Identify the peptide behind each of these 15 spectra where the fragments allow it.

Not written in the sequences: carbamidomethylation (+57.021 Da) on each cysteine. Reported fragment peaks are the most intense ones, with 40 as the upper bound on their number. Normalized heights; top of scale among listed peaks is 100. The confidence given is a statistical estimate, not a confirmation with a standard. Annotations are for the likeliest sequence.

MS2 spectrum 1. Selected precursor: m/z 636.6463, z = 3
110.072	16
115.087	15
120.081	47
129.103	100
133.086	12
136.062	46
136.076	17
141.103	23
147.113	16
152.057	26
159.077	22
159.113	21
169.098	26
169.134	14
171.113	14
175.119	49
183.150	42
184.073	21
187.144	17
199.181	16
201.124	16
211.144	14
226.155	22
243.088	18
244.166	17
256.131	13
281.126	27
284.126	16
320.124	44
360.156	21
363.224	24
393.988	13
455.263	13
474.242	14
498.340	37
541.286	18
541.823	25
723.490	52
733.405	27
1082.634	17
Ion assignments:
m/z 175.12: y_1 +R
m/z 498.34: y_4 +PLI
m/z 723.49: y_6 +PK
m/z 1082.63: y_9 +PFD
m/z 541.82: y_9^2
m/z 184.07: b_2-H3PO4
m/z 281.13: b_3-H3PO4
m/z 360.16: internal PFD
m/z 120.08: imm. F
Assignment: S[Phospho]NPTSASTPFDPKPLIR
Confidence: 0.75

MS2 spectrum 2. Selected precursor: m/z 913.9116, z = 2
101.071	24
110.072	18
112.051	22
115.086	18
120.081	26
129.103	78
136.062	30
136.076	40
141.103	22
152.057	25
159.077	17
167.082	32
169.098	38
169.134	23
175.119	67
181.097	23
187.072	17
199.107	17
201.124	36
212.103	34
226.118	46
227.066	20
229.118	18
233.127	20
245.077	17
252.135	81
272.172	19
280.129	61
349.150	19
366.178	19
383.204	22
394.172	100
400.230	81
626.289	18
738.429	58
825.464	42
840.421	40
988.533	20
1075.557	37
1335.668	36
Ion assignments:
m/z 175.12: y_1 +R
m/z 400.23: y_3 +PQ
m/z 738.43: y_6 +PQL
m/z 825.46: y_7 +S
m/z 988.53: y_8 +Y
m/z 1075.56: y_9 +S
m/z 1335.67: y_11 +PY
m/z 383.20: y_3-NH3
m/z 280.13: b_3-H3PO4
m/z 394.17: b_4-H3PO4
m/z 212.10: internal PN
m/z 226.12: internal PQ
m/z 101.07: imm. Q
m/z 136.08: imm. Y
Assignment: [Acetyl]-AS[Phospho]PNPYSYSPQLPQR
Confidence: 0.99
Monoisotopic mass: 1825.8036 Da; Explained intensity: 48%; Cleavages seen: 7 of 14; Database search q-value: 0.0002; Protein: Autophagy-related protein 5 (apg-4, Q872C6); Position in protein: 2-16; Order taken from the database: A1-N4, P5-Y6, P10-L12, P13-Q14

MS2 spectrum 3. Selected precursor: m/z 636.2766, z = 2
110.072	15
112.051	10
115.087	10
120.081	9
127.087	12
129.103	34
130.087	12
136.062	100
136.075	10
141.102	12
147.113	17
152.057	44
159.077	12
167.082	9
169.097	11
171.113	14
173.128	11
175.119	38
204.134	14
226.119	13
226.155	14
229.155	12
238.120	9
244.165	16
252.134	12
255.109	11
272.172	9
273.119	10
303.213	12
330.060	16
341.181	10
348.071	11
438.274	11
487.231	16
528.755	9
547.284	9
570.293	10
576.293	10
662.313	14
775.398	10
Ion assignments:
m/z 175.12: y_1 +R
m/z 303.21: y_2 +K
m/z 547.28: y_4 +DE
m/z 662.31: y_5 +D
m/z 775.40: y_6 +L
m/z 487.23: y_8-H3PO4^2
m/z 173.13: a_2
Assignment: VTS[Phospho]ELDDEKR
Confidence: 0.90
Could also be: VT[Phospho]SELDDEKR [0.10]
Localization is not certain.
Monoisotopic mass: 1270.5442 Da; Explained intensity: 17%; Cleavages seen: 5 of 9; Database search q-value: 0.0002; Protein: Carboxylic acid transporter (NCU01231, Q1K823); Position in protein: 504-513; Order taken from the database: V1-E4, D7-E8

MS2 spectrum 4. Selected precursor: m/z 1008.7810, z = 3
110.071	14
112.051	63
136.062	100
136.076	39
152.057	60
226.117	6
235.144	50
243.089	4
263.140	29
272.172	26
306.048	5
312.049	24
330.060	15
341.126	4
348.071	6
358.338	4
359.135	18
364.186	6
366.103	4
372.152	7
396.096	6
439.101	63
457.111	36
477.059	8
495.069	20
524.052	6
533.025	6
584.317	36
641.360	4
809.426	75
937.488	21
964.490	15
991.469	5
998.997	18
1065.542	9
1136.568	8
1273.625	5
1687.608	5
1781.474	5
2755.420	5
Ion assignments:
m/z 272.17: y_2 +PR
m/z 584.32: y_5 +PSQ
m/z 809.43: y_7 +PQ
m/z 937.49: y_8 +Q
m/z 1065.54: y_9 +Q
m/z 1136.57: y_10 +A
m/z 1273.63: y_11 +H
m/z 964.49: y_17^2
m/z 263.14: b_2 +YV
m/z 364.19: b_3 +T
m/z 999.00: y_18-H3PO4^2
m/z 235.14: a_2
m/z 226.12: internal QP
m/z 366.10: internal S[Phospho]PT
m/z 110.07: imm. H
m/z 136.08: imm. Y
Assignment: YVTSNS[Phospho]PTS[Phospho]PTTVQQHAQQPQPSQPR
Confidence: 0.70
Could also be: YVTS[Phospho]NSPTS[Phospho]PTTVQQHAQQPQPSQPR [0.10]; YVTSNSPT[Phospho]S[Phospho]PTTVQQHAQQPQPSQPR [0.05]
Localization is not certain.
Protein: Meiotic expression up-regulated protein 14 (NCU02540, Q7SHS4); Position in protein: 269-294

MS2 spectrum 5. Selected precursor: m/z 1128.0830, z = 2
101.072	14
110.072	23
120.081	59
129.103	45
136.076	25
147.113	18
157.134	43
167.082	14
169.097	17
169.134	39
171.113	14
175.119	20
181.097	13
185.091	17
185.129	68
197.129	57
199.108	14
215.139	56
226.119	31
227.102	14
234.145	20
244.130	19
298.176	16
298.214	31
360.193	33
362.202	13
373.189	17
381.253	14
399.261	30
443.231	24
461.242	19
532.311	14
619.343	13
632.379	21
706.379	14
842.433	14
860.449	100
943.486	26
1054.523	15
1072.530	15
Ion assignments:
m/z 147.11: y_1 +K
m/z 234.15: y_2 +S
m/z 362.20: y_3 +Q
m/z 532.31: y_5 +GL
m/z 619.34: y_6 +S
m/z 706.38: y_7 +S
m/z 860.45: y_9 +PG
m/z 185.13: b_2 +AL
m/z 298.21: b_3 +I
m/z 399.26: b_4 +T
m/z 129.10: y_1-H2O
m/z 842.43: y_9-H2O
m/z 943.49: y_10-H3PO4
m/z 1072.53: y_11-H3PO4
m/z 381.25: b_4-H2O
m/z 157.13: a_2
m/z 169.13: internal PV-CO
m/z 171.11: internal GL
m/z 181.10: internal TP-H2O
m/z 197.13: internal PV
m/z 199.11: internal TP
m/z 215.14: internal IT
m/z 298.18: internal TPV
m/z 360.19: internal PVY
m/z 461.24: internal TPVY
m/z 101.07: imm. Q
m/z 136.08: imm. Y
Assignment: ALITPVYTLLET[Phospho]PGSSGLQSK
Confidence: 0.98
Monoisotopic mass: 2254.1498 Da; Explained intensity: 73%; Cleavages seen: 10 of 20; Protein: WD repeat protein (NCU01658, V5INC4); Position in protein: 1179-1199; Order taken from the database: A1-L2, P5-T12, P13-G14, G17-L18

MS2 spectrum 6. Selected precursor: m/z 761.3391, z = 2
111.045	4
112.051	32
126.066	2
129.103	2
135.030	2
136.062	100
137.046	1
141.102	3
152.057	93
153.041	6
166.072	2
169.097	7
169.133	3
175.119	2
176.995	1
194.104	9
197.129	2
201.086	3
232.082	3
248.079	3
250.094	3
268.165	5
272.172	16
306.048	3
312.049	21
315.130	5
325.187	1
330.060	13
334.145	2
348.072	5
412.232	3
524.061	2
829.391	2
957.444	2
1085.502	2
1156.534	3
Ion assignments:
m/z 175.12: y_1 +R
m/z 272.17: y_2 +P
m/z 169.10: b_2 +AP
m/z 268.17: b_3 +V
m/z 412.23: y_4-H3PO4
m/z 829.39: y_9-H3PO4
m/z 957.44: y_11-H3PO4
m/z 1085.50: y_13-H3PO4
m/z 1156.53: y_14-H3PO4
m/z 141.10: a_2
Assignment: APVAGAGASGASDGT[Phospho]PR
Confidence: 0.70
Could also be: APVAGAGAS[Phospho]GASDGTPR [0.10]; APVAGAGASGAS[Phospho]DGTPR [0.10]
Localization is not certain.
Protein: 26S proteasome regulatory subunit RPN2 (rpn-2, Q7S0G3); Position in protein: 1060-1076

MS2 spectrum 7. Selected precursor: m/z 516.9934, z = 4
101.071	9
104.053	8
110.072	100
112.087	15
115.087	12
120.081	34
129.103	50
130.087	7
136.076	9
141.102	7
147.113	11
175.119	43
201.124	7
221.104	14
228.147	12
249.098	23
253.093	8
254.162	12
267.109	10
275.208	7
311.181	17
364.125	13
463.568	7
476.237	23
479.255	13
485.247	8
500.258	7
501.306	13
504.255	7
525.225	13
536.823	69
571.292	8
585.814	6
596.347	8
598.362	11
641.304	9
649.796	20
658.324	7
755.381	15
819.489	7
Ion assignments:
m/z 175.12: y_1 +R
m/z 500.26: y_4 +TSH
m/z 571.29: y_5 +A
m/z 658.32: y_6 +S
m/z 755.38: y_7 +P
m/z 228.15: b_2 +RA
m/z 641.30: y_6-NH3
m/z 311.18: b_3-H3PO4
m/z 101.07: imm. Q
m/z 110.07: imm. H
m/z 112.09: imm. R-NH3
m/z 120.08: imm. F
Assignment: RAT[Phospho]PEKSGFGAQPSATSHR
Confidence: 0.75
Could also be: RATPEKS[Phospho]GFGAQPSATSHR [0.15]
Localization is not certain.
Protein: Uncharacterized protein (NCU06065, Q7S4Y5); Position in protein: 664-682

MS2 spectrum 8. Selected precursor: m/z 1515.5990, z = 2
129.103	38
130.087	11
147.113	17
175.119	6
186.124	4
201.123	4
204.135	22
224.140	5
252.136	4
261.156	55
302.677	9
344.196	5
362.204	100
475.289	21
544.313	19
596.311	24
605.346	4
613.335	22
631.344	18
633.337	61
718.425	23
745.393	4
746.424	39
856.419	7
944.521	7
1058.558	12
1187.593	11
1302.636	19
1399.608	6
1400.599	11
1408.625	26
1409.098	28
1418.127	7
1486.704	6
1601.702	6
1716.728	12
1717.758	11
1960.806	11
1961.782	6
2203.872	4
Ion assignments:
m/z 147.11: y_1 +K
m/z 204.14: y_2 +G
m/z 261.16: y_3 +G
m/z 362.20: y_4 +T
m/z 475.29: y_5 +I
m/z 633.34: b_5
m/z 746.42: b_6 +I
m/z 944.52: b_8 +PT
m/z 1058.56: b_9 +N
m/z 1302.64: b_11 +ED
m/z 129.10: y_1-H2O
m/z 130.09: y_1-NH3
m/z 186.12: y_2-H2O
m/z 344.20: y_4-H2O
m/z 544.31: y_6-H3PO4
m/z 631.34: y_7-H3PO4
m/z 1601.70: b_14-H3PO4
m/z 1716.73: b_15-H3PO4
m/z 1960.81: b_17-H3PO4
m/z 201.12: a_2
m/z 605.35: a_5
m/z 718.43: a_6
Assignment: VETFRIPTNEDS[Phospho]DDDEDENSS[Phospho]ITGGK
Confidence: 0.70
Could also be: VETFRIPTNEDS[Phospho]DDDEDENS[Phospho]SITGGK [0.30]
Localization is not certain.
Protein: WD repeat-containing protein jip5 (jip5, Q7S4F7); Position in protein: 35-60

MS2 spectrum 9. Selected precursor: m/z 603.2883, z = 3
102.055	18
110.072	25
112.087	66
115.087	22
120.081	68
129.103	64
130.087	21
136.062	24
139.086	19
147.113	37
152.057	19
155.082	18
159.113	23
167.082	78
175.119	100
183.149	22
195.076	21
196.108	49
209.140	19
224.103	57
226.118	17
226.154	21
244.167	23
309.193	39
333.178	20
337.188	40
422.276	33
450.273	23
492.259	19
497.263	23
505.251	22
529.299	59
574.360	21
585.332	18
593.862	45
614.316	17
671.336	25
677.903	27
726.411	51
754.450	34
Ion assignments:
m/z 175.12: y_1 +R
m/z 497.26: y_9^2
m/z 614.32: y_11^2 +SF
m/z 671.34: y_12^2 +N
m/z 102.06: imm. E
m/z 112.09: imm. R-NH3
m/z 120.08: imm. F
Assignment: S[Phospho]VSINSFPQPPRGEGR
Confidence: 0.70
Could also be: SVS[Phospho]INSFPQPPRGEGR [0.20]
Localization is not certain.
Protein: Kinesin-like protein KIP2 (NCU02626, Q7SDI4); Position in protein: 93-108

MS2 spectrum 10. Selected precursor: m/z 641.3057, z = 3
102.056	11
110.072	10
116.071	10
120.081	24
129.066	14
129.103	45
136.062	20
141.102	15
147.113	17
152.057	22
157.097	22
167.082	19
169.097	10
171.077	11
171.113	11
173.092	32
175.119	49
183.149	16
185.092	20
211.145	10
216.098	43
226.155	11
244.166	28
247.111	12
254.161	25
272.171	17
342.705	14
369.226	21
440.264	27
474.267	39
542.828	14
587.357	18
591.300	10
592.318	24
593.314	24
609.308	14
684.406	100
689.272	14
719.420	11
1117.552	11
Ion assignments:
m/z 175.12: y_1 +R
m/z 474.27: y_4 +GIE
m/z 587.36: y_5 +L
m/z 684.41: y_6 +P
m/z 342.71: y_6^2
m/z 216.10: b_2 +TN
m/z 102.06: imm. E
Assignment: TNAS[Phospho]PTKENNTPLGIER
Confidence: 0.60
Could also be: TNASPTKENNT[Phospho]PLGIER [0.20]; TNASPT[Phospho]KENNTPLGIER [0.05]
Localization is not certain.
Protein: SH3 domain-containing protein (NCU10905, A7UWG5); Position in protein: 615-631

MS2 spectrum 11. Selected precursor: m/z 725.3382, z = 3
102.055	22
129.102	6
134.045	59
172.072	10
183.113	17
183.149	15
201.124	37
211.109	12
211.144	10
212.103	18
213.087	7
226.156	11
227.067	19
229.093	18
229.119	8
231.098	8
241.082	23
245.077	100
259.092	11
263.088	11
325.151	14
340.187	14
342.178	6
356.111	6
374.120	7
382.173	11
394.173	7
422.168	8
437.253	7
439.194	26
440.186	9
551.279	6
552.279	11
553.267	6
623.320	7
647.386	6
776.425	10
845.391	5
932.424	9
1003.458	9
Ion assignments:
m/z 134.05: y_1 +D
m/z 263.09: y_2 +E
m/z 229.12: b_2 +EV
m/z 245.08: y_2-H2O
m/z 374.12: y_3-H2O
m/z 211.11: b_2-H2O
m/z 325.15: b_3-H2O
m/z 382.17: b_4-H2O
m/z 439.19: b_5-H2O
m/z 440.19: b_5-NH3
m/z 552.28: b_6-H2O
m/z 553.27: b_6-NH3
m/z 623.32: b_7-H2O
m/z 102.06: a_1
m/z 201.12: a_2
m/z 172.07: internal NG
m/z 183.15: internal PL-CO
m/z 211.14: internal PL
m/z 212.10: internal PN
m/z 226.16: internal PK
m/z 229.09: internal NGG
m/z 231.10: internal EE-CO
m/z 241.08: internal EE-H2O
m/z 259.09: internal EE
m/z 340.19: internal PLE
m/z 342.18: internal NGGL
m/z 437.25: internal PKPN
m/z 551.28: internal PNPLE
m/z 647.39: internal PKPNPL
Assignment: EVNGGLASGVAT[Phospho]PKPNPLEED
Confidence: 0.55

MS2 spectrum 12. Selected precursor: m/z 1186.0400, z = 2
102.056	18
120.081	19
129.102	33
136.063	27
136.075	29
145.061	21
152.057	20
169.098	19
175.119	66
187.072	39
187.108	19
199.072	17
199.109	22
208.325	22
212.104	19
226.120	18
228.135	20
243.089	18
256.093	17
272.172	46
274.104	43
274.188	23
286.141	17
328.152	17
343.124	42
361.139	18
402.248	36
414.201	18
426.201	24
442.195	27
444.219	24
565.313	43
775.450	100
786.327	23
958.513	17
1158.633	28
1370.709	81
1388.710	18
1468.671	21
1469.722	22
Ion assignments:
m/z 175.12: y_1 +R
m/z 274.19: y_2 +V
m/z 402.25: y_3 +Q
m/z 565.31: y_4 +Y
m/z 775.45: y_6 +PI
m/z 1468.67: y_12
m/z 145.06: b_2 +SG
m/z 274.10: b_3 +E
m/z 361.14: b_4 +S
m/z 958.51: y_8-H3PO4
m/z 1158.63: y_10-H3PO4
m/z 1370.71: y_12-H3PO4
m/z 256.09: b_3-H2O
m/z 343.12: b_4-H2O
m/z 442.20: b_5-H2O
m/z 786.33: b_9-H2O
m/z 169.10: internal SV-H2O
m/z 187.07: internal GE
m/z 187.11: internal SV
m/z 228.14: internal LN
m/z 286.14: internal GEV
m/z 102.06: imm. E
m/z 136.08: imm. Y
Assignment: SGESVGTGEVPDSLNS[Phospho]PIYQVR
Confidence: 0.99
Monoisotopic mass: 2370.0741 Da; Explained intensity: 67%; Cleavages seen: 9 of 21; Protein: ZIP metal ion transporter (NCU00029, Q7RY76); Position in protein: 284-305; Order taken from the database: S1-G2, V5-V10, P11-S16, P17-I18

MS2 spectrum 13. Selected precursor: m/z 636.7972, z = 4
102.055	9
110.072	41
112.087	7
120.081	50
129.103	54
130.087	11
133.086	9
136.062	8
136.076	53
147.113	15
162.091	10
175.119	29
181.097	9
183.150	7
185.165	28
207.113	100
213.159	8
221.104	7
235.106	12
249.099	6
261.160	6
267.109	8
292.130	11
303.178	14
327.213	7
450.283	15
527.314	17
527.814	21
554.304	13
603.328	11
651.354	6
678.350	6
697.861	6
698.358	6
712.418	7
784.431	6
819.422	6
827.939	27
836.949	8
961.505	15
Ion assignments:
m/z 175.12: y_1 +R
m/z 450.28: y_3 +KF
m/z 961.51: y_8
m/z 235.11: b_2 +SF
m/z 827.94: y_15-H3PO4^2
m/z 207.11: a_2
m/z 249.10: internal EH-H2O
m/z 267.11: internal EH
m/z 292.13: internal YQ
m/z 102.06: imm. E
m/z 110.07: imm. H
m/z 112.09: imm. R-NH3
m/z 120.08: imm. F
m/z 136.08: imm. Y
Assignment: SFYQEHPSVANRS[Phospho]PAEVDKFR
Confidence: 0.60
Could also be: SFYQEHPS[Phospho]VANRSPAEVDKFR [0.25]
Localization is not certain.
Protein: ATP-dependent RNA helicase dbp2 (drh-1, Q7SBC6); Position in protein: 95-115

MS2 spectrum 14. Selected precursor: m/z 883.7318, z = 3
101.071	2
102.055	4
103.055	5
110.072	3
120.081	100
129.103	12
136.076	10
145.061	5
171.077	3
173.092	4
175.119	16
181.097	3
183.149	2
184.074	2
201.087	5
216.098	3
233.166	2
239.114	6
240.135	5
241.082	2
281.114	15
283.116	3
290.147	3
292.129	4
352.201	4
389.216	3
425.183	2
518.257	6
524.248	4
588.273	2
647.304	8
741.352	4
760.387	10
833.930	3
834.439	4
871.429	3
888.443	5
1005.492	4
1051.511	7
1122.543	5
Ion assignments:
m/z 175.12: y_1 +R
m/z 290.15: y_2 +D
m/z 389.22: y_3 +V
m/z 518.26: y_4 +E
m/z 647.30: y_5 +E
m/z 760.39: y_6 +L
m/z 888.44: y_7 +Q
m/z 1051.51: y_8 +Y
m/z 1122.54: y_9 +A
m/z 1005.49: y_17^2
m/z 145.06: b_2 +SG
m/z 216.10: b_3 +A
m/z 871.43: y_7-NH3
m/z 741.35: y_13-NH3^2
m/z 292.13: internal YQ
m/z 101.07: imm. Q
m/z 102.06: imm. E
m/z 120.08: imm. F
m/z 136.08: imm. Y
Assignment: SGASS[Phospho]AVPREESAAFAYQLEEVDR
Confidence: 0.45
Could also be: SGAS[Phospho]SAVPREESAAFAYQLEEVDR [0.40]; SGASSAVPREES[Phospho]AAFAYQLEEVDR [0.15]
Localization is not certain.
Protein: Uncharacterized protein (NCU00541, V5IQL3); Position in protein: 34-57

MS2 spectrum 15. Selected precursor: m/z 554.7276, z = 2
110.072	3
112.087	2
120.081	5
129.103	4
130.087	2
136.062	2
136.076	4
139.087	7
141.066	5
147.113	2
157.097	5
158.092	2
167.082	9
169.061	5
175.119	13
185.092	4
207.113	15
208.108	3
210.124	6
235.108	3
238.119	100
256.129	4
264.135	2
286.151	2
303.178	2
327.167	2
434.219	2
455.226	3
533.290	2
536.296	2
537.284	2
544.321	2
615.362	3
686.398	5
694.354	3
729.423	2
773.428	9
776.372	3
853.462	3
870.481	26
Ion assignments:
m/z 175.12: y_1 +R
m/z 434.22: y_4 +GMA
m/z 533.29: y_5 +V
m/z 235.11: b_2 +SF
m/z 158.09: y_1-NH3
m/z 776.37: y_8-H3PO4
m/z 207.11: a_2
m/z 112.09: imm. R-NH3
m/z 120.08: imm. F
Assignment: SFS[Phospho]SSVGMAR
Confidence: 0.35
Could also be: SFSS[Phospho]SVGMAR [0.35]; SFSSS[Phospho]VGMAR [0.20]
Localization is not certain.
Protein: Sin3 binding protein (NCU00083, Q7RX67); Position in protein: 314-323

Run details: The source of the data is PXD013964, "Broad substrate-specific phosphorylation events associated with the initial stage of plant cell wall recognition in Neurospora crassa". Taxon: Neurospora crassa. The proteins underwent trypsin digestion. For these measurements the instrument was Q Exactive.